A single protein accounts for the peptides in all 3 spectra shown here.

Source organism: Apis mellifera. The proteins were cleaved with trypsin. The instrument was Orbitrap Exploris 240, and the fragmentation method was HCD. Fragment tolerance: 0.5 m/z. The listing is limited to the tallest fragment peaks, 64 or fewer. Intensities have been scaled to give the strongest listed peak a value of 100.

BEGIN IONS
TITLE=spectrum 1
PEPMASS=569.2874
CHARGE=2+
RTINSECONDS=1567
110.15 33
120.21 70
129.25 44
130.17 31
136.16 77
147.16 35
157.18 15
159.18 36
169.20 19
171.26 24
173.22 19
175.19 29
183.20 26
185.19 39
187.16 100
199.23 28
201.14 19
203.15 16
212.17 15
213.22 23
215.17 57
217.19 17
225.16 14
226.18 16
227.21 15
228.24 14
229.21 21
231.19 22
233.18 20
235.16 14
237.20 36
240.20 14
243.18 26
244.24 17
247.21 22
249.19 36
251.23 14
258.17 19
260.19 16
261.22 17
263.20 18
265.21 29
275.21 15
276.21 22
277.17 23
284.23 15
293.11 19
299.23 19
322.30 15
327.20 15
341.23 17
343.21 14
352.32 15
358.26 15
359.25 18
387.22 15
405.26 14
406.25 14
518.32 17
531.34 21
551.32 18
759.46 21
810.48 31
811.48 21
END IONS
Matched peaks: {"129.25": "y1-18", "136.16": "immonium Y", "147.16": "y1", "187.16": "a2", "215.17": "b2", "258.17": "y2-18", "276.21": "y2", "387.22": "y3-18", "405.26": "y3", "518.32": "y4", "810.48": "y6", "811.48": "y6 13C"}
Proposed peptide: DVIYELEEK
Match probability: 0.99

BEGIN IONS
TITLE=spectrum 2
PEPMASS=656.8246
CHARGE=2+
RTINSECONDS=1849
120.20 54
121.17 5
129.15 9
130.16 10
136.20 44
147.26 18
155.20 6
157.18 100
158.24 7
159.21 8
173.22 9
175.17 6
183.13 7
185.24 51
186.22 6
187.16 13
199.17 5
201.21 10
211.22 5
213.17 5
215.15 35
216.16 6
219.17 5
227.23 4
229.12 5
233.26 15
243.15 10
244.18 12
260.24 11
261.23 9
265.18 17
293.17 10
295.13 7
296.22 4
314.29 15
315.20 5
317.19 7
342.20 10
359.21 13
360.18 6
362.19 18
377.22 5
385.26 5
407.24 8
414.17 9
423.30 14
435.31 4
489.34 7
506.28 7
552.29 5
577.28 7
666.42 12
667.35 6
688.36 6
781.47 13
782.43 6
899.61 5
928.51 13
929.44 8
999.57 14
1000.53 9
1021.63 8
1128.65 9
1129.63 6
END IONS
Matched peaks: {"120.20": "immonium F", "129.15": "y1-18", "130.16": "y1-17", "136.20": "immonium Y", "147.26": "y1", "157.18": "a2", "185.24": "b2", "260.24": "y2", "314.29": "b3", "385.26": "b4", "423.30": "y3", "552.29": "y4", "666.42": "y5", "667.35": "y5 13C", "781.47": "y6", "782.43": "y6 13C", "928.51": "y7", "929.44": "y7 13C", "999.57": "y8", "1000.53": "y8 13C", "1128.65": "y9", "1129.63": "y9 13C"}
Proposed peptide: ALEAFDNEYLK
Match probability: 0.99

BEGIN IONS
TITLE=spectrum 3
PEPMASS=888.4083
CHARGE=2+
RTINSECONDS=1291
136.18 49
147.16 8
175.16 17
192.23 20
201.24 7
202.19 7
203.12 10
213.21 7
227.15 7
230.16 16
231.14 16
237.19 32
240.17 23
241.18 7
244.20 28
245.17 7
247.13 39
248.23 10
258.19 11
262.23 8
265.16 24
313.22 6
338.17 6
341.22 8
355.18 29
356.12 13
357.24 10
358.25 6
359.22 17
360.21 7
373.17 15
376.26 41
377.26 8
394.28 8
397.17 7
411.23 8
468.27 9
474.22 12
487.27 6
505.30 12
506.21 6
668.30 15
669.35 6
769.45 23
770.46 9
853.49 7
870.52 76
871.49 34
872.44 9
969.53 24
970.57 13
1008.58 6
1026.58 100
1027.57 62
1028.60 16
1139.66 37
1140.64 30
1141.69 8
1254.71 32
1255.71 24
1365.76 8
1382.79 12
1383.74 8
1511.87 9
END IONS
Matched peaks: {"175.16": "y1", "237.19": "a2", "244.20": "y2-18", "247.13": "b2-18", "262.23": "y2", "265.16": "b2", "359.22": "y3-17", "376.26": "y3", "377.26": "y3 13C", "394.28": "b3", "487.27": "y4-18", "505.30": "y4 or b4-17", "668.30": "y5", "669.35": "y5 13C", "769.45": "y6", "770.46": "y6 13C", "853.49": "y7-17", "870.52": "y7", "871.49": "y7 13C", "969.53": "y8", "970.57": "y8 13C", "1008.58": "y9-18", "1026.58": "y9", "1027.57": "y9 13C", "1139.66": "y10", "1140.64": "y10 13C", "1254.71": "y11", "1255.71": "y11 13C", "1365.76": "y12-17", "1382.79": "y12", "1383.74": "y12 13C", "1511.87": "y13"}
Proposed peptide: YTEQDLGVTTYENSR
Match probability: 0.99

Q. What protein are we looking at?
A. Pentatricopeptide repeat-containing protein 2, mitochondrial (LOC552071, A0A7M7GLW3).

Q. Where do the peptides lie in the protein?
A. YTEQDLGVTTYENSR (34-48), ALEAFDNEYLK (137-147), DVIYELEEK (299-307).

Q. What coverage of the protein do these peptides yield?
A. 35 of 376 residues (9%).